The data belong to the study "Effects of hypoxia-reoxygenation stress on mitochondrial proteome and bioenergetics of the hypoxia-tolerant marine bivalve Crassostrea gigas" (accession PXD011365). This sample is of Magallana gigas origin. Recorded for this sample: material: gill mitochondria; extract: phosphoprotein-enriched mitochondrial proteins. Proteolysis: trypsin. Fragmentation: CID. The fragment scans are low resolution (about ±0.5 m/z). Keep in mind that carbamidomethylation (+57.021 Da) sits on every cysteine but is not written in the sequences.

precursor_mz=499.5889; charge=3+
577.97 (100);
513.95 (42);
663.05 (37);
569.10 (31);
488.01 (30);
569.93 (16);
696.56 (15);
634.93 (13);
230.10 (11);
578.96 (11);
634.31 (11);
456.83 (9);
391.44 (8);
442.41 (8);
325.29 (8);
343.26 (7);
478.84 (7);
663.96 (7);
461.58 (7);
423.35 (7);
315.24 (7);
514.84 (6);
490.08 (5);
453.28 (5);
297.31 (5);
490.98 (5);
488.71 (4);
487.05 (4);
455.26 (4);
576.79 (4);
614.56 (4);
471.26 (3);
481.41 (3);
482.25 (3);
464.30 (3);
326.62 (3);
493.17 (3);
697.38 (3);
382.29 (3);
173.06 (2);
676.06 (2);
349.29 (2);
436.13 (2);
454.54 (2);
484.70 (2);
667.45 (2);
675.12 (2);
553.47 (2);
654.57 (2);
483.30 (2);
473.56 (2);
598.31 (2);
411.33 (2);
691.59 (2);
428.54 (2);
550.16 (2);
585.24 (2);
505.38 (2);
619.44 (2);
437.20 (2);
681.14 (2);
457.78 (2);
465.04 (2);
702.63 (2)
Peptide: DGGLQNMEVHGLVK
Conf.: 0.99
Modified residues: none
Formula: C63H105N19O21S
Monoisotopic mass: 1495.7453 Da
Precursor neutral mass: 1495.745 Da
Peak identities: 553.47 y5+; 391.44 y7++; 456.83 y8++; 513.95 y9++; 577.97 y10++; 663.05 y12++; 173.06 b2+; 230.10 b3+; 471.26 b5+; 634.31 y11++ or y6-H2O+